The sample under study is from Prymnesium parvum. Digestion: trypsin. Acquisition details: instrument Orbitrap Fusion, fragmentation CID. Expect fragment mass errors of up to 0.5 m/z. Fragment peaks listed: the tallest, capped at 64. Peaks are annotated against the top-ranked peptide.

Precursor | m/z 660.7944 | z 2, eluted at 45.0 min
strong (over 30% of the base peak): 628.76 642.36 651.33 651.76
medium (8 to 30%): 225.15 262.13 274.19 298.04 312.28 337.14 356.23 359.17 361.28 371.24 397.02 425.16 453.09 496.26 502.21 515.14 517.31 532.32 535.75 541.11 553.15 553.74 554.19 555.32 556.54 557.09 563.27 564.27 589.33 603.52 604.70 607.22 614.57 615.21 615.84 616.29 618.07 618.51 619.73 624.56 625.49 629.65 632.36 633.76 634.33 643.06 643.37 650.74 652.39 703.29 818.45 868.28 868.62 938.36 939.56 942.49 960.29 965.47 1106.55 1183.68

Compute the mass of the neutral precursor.
1319.574 Da, calculated as (m/z − 1.00728) × 2.

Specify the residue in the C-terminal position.
K, that is, lysine.

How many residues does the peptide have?
Number of residues: 11.

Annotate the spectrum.
mz,ion
361.28,y_3 +TLK
589.33,y_5 +LD
703.29,y_6 +N
818.45,y_7 +D
965.47,y_8 +M(+15.99)
225.15,b_2 +HS
356.23,b_3 +M
618.07,b_5 +M(+15.99)D
960.29,b_8 +NLD
651.76,parent-18^2

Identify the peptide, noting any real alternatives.
HSMM(+15.99)DNLDTLK
Confidence: strong

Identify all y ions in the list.
y3, y5, y6, y7 and y8.

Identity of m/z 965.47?
m/z: 965.47 | Ion: y_8 | Description: the last 8 residues (MDNLDTLK), charge 1+

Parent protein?
V-type proton ATPase proteolipid subunit (AB1Y20_019944, A0AB34JVU0), residues 97 to 107.